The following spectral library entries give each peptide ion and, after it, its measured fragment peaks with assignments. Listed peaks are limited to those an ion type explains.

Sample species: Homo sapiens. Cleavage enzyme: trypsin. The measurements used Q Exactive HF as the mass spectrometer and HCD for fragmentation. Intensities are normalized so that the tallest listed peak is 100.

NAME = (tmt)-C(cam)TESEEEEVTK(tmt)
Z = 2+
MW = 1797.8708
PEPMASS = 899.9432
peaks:
230.1703|100.0 "cleaved tag"
241.0817|3.9 "internal EE-H2O"
259.0923|4.4 "internal EE"
362.2056|23.4 "a1"
376.2755|30.0 "y1"
390.2007|31.1 "b1"
463.2539|9.7 "a2"
477.3232|32.3 "y2"
491.2483|12.8 "b2"
576.3917|15.8 "y3"
592.2965|12.5 "a3"
620.2911|26.5 "b3"
679.3289|4.3 "a4"
705.4342|13.1 "y4"
707.3231|12.8 "b4"
808.3703|9.4 "a5"
834.4783|8.5 "y5"
836.3640|19.7 "b5"
890.9384|5.8 "prec-H2O^2"
937.4155|5.6 "a6"
963.5172|6.0 "y6"
965.4076|19.5 "b6"
1066.4553|5.8 "a7"
1094.4500|25.6 "b7"
1179.5955|9.9 "y8"
1195.4994|6.4 "a8"
1223.4927|31.2 "b8"
1322.5619|10.3 "b9"
1409.6831|5.8 "y10"
1423.6099|4.1 "b10"
END
Assignment confidence: 0.99

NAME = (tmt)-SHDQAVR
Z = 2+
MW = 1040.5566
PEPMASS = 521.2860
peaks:
110.0716|44.6 "imm. H"
112.0872|13.6 "imm. R-NH3"
158.0924|29.4 "y1-NH3"
175.1189|100.0 "y1"
230.1701|66.2 "cleaved tag"
244.0927|11.4 "internal DQ"
253.0932|10.0 "internal HD"
257.1603|8.1 "y2-NH3"
274.1870|6.7 "y2"
289.2068|9.5 "a1"
315.1293|6.6 "internal DQA"
317.2020|21.5 "b1"
340.6634|7.1 "b4-NH3^2"
345.2241|7.6 "y3"
349.1768|67.0 "b4^2"
384.6953|16.1 "b5^2"
426.2653|10.4 "a2"
452.1879|6.1 "internal HDQA"
454.2608|18.2 "b2"
455.2726|14.1 "y4-H2O"
456.2562|14.5 "y4-NH3"
473.2828|83.3 "y4"
569.2882|76.8 "b3"
588.3096|11.6 "y5"
697.3462|34.4 "b4"
725.3702|12.4 "y6"
740.3889|10.5 "a5"
768.3834|23.3 "b5"
END
Assignment confidence: 0.99

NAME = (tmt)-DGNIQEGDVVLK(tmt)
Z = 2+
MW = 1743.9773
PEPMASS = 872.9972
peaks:
230.1702|100.0 "cleaved tag"
272.1240|4.1 "internal GDV"
345.1968|34.0 "b1"
374.2238|3.3 "a2"
376.2755|68.1 "y1"
402.2184|14.4 "b2"
413.2134|3.5 "internal GNIQ"
488.2666|25.7 "a3"
489.3595|51.8 "y2"
516.2615|84.3 "b3"
588.4283|23.5 "y3"
601.3502|42.9 "a4"
629.3452|29.7 "b4"
687.4962|30.8 "y4"
729.4066|7.6 "a5"
757.4034|34.1 "b5"
802.5224|3.4 "y5"
858.4518|8.1 "a6"
859.5449|18.5 "y6"
864.4796|6.5 "prec-NH3^2"
886.4462|20.1 "b6"
943.4677|5.9 "b7"
988.5868|11.0 "y7"
1040.4819|3.7 "b8-H2O"
1041.4690|10.7 "b8-NH3"
1058.4948|72.4 "b8"
1099.6205|8.0 "y8-NH3"
1116.6464|7.1 "y8"
1129.5673|5.2 "a9"
1157.5625|24.7 "b9"
1256.6334|12.9 "b10"
1369.7188|5.3 "b11"
1400.7933|4.6 "y11"
END
Assignment confidence: 0.99

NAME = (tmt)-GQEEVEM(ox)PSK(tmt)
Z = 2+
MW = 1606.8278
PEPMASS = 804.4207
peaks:
230.1702|100.0 "cleaved tag"
287.1912|7.0 "b1"
376.2754|25.0 "y1"
387.2551|6.4 "a2"
415.2501|7.4 "b2"
516.2975|7.5 "a3"
544.2928|13.8 "b3"
560.3605|24.8 "y3"
643.3967|24.2 "y4-CH4SO"
645.3405|11.6 "a4"
673.3350|58.9 "b4"
772.4224|43.3 "prec-CH4SO^2"
871.5073|6.1 "y6-CH4SO"
873.4504|10.3 "a6"
901.4456|29.7 "b6"
984.4834|12.9 "b7-CH4SO"
1000.5513|4.5 "y7-CH4SO"
END
Assignment confidence: 0.98